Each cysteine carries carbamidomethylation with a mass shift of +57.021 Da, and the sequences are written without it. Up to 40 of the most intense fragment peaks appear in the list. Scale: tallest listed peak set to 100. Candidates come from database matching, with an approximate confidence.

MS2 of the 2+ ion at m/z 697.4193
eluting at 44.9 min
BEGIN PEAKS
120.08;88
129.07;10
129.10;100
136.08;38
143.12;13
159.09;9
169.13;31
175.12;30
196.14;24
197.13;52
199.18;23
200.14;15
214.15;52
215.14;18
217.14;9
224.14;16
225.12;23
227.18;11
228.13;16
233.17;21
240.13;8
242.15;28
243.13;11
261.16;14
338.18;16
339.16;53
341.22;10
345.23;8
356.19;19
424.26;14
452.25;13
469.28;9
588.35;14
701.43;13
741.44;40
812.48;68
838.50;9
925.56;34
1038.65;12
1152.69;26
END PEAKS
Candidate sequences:
* QLNLIAPWIVAR (0.99)
Chemical formula: C66H108N18O15
Mass error: -0.1 ppm
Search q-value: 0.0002
Precursor neutral mass: 1392.824 Da
Stretches of unproven order: Q1-L2, P7-I9, V10-A11
Fragment ions: y1 at 175.12; y3 at 345.23; y6 at 741.44; y7 at 812.48; y8 at 925.56; y9 at 1038.65; y10 at 1152.69; b2 at 242.15; b3 at 356.19; b4 at 469.28; b2-H2O at 224.14; b2-NH3 at 225.12; b3-H2O at 338.18; b3-NH3 at 339.16; b4-NH3 at 452.25; a2 at 214.15; int(LI-CO) at 199.18; int(LN-CO) at 200.14; int(LI) at 227.18; int(LN) at 228.13; int(LNL) at 341.22; Imm-W at 159.09

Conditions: Digest: trypsin. Fragmentation was carried out by HCD, with Q Exactive HF as the instrument.